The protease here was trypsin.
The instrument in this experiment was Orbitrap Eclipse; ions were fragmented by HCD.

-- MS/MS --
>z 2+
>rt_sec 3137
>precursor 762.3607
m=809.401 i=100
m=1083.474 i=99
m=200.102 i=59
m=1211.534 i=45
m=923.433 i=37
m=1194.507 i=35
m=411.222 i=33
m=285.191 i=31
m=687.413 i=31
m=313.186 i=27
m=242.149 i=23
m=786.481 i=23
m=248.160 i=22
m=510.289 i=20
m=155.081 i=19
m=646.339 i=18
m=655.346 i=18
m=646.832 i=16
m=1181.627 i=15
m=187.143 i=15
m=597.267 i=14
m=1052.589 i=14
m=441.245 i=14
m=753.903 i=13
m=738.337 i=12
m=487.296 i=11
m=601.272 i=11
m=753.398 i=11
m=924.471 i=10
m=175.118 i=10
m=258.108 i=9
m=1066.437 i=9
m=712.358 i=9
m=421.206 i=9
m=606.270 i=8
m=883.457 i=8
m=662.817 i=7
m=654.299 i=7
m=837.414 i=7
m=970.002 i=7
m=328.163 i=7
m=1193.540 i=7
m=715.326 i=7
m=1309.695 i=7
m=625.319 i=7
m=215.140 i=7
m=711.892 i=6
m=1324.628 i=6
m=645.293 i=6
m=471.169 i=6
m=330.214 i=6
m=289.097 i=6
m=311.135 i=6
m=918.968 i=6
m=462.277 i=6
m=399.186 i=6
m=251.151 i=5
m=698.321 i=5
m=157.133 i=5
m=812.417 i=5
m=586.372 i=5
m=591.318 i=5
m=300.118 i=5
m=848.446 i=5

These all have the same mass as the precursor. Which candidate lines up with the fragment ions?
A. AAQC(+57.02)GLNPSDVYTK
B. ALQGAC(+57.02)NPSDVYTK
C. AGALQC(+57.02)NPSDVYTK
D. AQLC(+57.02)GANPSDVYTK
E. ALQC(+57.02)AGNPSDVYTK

The answer is AGALQC(+57.02)NPSDVYTK, option C. Per candidate, the matched b and y ions number 9 for A, 14 for B, 18 for C, 15 for D and 12 for E.

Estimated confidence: confident
Ion assignments:
- 248.16: y2
- 411.22: y3
- 510.29: y4
- 625.32: y5
- 712.36: y6
- 809.40: y7
- 923.43: y8
- 1083.47: y9
- 1211.53: y10
- 606.27: y10²⁺
- 1324.63: y11
- 662.82: y11²⁺
- 698.32: y12²⁺
- 200.10: b3
- 313.19: b4
- 441.25: b5
- 601.27: b6
- 715.33: b7
- 1066.44: y9-NH3
- 1193.54: y10-H2O
- 1194.51: y10-NH3
- 597.27: y10-H2O²⁺
- 654.30: y11-NH3²⁺
- 285.19: a4
- 242.15: LQ internal
- 289.10: QC(+57.02) internal
- 300.12: PSD internal
- 399.19: PSDV internal